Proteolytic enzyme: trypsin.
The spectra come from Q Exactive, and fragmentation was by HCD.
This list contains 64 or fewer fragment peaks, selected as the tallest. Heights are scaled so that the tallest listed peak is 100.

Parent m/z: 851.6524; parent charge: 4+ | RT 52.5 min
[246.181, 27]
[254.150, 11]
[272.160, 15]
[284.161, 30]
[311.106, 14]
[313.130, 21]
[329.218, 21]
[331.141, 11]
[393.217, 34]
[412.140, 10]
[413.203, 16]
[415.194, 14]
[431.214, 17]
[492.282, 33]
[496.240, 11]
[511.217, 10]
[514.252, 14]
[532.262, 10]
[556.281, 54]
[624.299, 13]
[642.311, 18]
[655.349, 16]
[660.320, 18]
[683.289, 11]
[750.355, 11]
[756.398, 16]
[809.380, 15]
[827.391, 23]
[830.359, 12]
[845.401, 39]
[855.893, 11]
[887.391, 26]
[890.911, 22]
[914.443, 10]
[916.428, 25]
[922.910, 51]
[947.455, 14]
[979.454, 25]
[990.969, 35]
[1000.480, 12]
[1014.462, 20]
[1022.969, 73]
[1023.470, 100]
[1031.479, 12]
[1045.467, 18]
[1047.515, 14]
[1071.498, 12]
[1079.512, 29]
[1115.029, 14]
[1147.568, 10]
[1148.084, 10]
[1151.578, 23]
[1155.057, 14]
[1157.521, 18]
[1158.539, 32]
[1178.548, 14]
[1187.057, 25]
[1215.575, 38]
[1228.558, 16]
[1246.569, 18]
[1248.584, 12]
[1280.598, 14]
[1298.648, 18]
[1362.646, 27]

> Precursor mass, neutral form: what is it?
By the relation M = (m/z − 1.00728) × 4, M is 3402.580 Da.

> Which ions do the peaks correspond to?
1023.47 y17^2+i
1022.97 y17^2
556.28 y4
922.91 y15^2
845.40 b9
1215.58 y10
990.97 y17-CH4SO^2
393.22 y3
492.28 y4-CH4SO
284.16 b3-H2O
1079.51 y18^2
1362.65 y11
246.18 y2
887.39 y14^2
979.45 y16^2
1187.06 y21^2
916.43 y7
827.39 b9-H2O
1151.58 y10-CH4SO
890.91 y15-CH4SO^2
329.22 y3-CH4SO
313.13 int(WGS-H2O)
1014.46 b10-NH3
1298.65 y11-CH4SO
1246.57 b13
1157.52 b12-H2O
1045.47 y8
642.31 b7-H2O
660.32 b7
431.21 b4
756.40 y6
1228.56 b13-H2O
655.35 y5
413.20 b4-H2O
272.16 int(SAL)
1155.06 y21-CH4SO^2
311.11 int(YM(ox))
1178.55 y21-NH3^2
1047.52 y18-CH4SO^2
947.46 y16-CH4SO^2
1115.03 y19^2
514.25 b5-H2O
1031.48 b10
254.15 int(SAL-H2O)
750.36 y12^2
331.14 int(WGS)
532.26 b5
412.14 int(C(cam)NH)

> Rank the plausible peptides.
* LSTETGAGQWGSALSLAC(cam)NHFGLEC(cam)TVYM(ox)VK	confident, 99%

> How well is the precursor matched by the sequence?
Expected m/z 851.6493; deviation +3.6 ppm.